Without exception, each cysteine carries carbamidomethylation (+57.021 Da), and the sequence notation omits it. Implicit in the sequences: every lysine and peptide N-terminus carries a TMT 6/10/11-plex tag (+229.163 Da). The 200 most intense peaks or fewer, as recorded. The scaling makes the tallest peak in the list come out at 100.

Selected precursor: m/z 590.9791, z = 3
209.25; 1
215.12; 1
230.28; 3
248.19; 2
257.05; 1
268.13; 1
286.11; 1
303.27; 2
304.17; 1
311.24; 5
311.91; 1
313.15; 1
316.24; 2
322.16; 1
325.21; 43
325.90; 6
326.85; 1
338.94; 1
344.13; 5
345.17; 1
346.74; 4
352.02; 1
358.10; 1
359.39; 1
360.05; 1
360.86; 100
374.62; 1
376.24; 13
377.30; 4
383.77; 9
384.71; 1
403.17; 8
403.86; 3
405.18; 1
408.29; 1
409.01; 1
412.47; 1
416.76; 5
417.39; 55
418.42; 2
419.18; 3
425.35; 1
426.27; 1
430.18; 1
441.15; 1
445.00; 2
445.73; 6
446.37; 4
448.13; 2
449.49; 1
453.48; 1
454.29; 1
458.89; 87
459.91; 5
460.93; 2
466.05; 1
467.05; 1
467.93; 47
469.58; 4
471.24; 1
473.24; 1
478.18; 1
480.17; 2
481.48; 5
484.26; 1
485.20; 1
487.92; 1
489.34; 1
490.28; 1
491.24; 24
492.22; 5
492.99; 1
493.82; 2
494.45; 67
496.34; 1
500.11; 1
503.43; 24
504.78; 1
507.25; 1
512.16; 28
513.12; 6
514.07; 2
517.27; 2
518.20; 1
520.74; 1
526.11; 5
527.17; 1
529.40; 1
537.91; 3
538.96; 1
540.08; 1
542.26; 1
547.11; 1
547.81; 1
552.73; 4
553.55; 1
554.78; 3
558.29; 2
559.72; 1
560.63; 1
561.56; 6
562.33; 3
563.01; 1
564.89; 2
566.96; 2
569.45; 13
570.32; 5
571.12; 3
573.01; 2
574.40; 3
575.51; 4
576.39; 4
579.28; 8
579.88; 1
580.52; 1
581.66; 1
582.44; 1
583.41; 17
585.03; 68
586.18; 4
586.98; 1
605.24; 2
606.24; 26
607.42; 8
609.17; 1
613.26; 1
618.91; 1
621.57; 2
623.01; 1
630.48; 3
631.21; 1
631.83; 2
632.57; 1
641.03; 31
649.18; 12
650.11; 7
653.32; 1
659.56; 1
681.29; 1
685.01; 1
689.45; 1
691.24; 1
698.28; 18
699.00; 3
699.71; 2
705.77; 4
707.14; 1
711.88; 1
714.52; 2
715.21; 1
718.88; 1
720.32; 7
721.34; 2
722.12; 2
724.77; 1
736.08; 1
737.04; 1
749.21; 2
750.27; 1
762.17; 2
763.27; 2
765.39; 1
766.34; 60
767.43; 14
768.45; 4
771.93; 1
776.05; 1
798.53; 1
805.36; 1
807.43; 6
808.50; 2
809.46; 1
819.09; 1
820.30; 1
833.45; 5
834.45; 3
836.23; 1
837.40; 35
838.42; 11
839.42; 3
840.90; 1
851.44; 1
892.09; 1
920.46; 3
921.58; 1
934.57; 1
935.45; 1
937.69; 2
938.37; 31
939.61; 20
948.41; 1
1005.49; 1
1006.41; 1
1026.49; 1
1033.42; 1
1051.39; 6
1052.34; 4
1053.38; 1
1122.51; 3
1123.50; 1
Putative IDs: {"NPAHALTACDDK": "very strong, 99%"}
Chemical formula: C69[13C]8H125N19[15N]2O24S
Theoretical neutral mass: 1769.9136 Da
Precursor error: +1.0 ppm
Bonds covered: 10 of 11
Observed mass: 1769.915 Da
Peaks accounted for:
* 360.86 = b5²⁺
* 458.89 = b7-H2O²⁺
* 585.03 = p-H2O³⁺
* 494.45 = b8-H2O²⁺
* 766.34 = y4
* 417.39 = b6²⁺
* 467.93 = b7²⁺
* 325.21 = b4²⁺
* 837.40 = y5
* 938.37 = y6
* 641.03 = b10²⁺
* 512.16 = b3
* 606.24 = y3
* 491.24 = y2
* 503.43 = b8²⁺
* 698.28 = b11²⁺
* 583.41 = b9²⁺
* 767.43 = y4 iso1
* 376.24 = y1
* 649.18 = b4
* 838.42 = y5 iso1
* 383.77 = y4²⁺
* 607.42 = y3 iso1
* 720.32 = b5
* 513.12 = b3 iso1
* 1051.39 = y7
* 492.22 = y2 iso1
* 344.13 = b1
* 833.45 = b6
* 377.30 = y1 iso1
* 1052.34 = y7 iso1
* 1122.51 = y8
* 834.45 = b6 iso1
* 419.18 = y5²⁺
* 721.34 = b5 iso1
* 1123.50 = y8 iso1

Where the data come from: The sample was prepared from Paratrimastix pyriformis. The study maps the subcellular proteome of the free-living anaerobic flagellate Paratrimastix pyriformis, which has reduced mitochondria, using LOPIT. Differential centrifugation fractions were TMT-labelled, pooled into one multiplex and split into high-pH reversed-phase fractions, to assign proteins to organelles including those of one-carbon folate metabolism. Experimental condition: material: cells; tmt channels: differential centrifugation subcellular fractions (LOPIT). Cleavage enzyme: trypsin. Run on Orbitrap Fusion, fragmented with CID. Fragment tolerance: 0.5 m/z.